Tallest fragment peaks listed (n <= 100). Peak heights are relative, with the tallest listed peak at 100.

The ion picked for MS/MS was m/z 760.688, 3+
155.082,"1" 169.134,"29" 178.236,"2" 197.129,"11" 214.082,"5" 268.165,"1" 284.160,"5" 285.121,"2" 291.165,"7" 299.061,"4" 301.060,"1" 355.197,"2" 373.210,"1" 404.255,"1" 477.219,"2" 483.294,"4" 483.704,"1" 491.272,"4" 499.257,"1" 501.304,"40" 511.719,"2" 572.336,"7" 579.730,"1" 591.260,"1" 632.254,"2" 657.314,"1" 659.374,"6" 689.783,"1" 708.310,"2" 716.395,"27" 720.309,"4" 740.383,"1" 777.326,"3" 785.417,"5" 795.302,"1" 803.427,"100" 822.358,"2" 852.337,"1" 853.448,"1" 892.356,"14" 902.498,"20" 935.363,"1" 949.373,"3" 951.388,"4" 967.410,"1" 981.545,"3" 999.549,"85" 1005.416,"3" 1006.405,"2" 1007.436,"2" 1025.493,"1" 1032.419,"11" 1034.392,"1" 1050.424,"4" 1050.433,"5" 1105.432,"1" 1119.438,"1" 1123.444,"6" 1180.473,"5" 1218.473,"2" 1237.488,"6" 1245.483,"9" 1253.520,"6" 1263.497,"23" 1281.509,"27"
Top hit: GSSPGGQHNEGDGTPVSGSAPLGSK
Certainty: almost certain
Modified residues: none
Chemical formula: C92H146N30O38
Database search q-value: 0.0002
From protein: protein-serine/threonine phosphatase (LOC113501043, A0A7E5WCD4)
Protein positions: 25-49
Organism: Trichoplusia ni
Neutral mass: 2279.042 Da
Residues whose order the peaks leave open: G1-H8, G11-D12, G23-K25
Annotation: {"y3": 291.165, "y4": 404.255, "y5": 501.304, "y6": 572.336, "y7": 659.374, "y8": 716.395, "y9": 803.427, "y10": 902.498, "y11": 999.549, "b8": 708.310, "b9": 822.358, "b10": 951.388, "b12": 1123.444, "b13": 1180.473, "b14": 1281.509, "b15^2+": 689.783, "y5-H2O": 483.294, "y9-H2O": 785.417, "y11-H2O": 981.545, "y11-H2O^2+": 491.272, "b3-H2O": 214.082, "b12-H2O": 1105.432, "b14-H2O": 1263.497, "b14-H2O^2+": 632.254, "a14": 1253.520, "int. PG": 155.082, "int. PV-CO": 169.134, "int. PV": 197.129, "int. PLG": 268.165, "int. PVS": 284.160, "int. GTPV": 355.197, "int. PGGQH": 477.219}

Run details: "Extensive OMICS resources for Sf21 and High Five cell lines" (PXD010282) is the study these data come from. The study's record names Spodoptera frugiperda and Trichoplusia ni. Sample details: strain: High Five; material: cells; extract: tryptic peptides, high pH reversed-phase prefractionated; method: MaxQuant Andromeda peak list, HCD FTMS. Digestion: trypsin. Charge deconvolution was applied to those fragments whose charge was readable.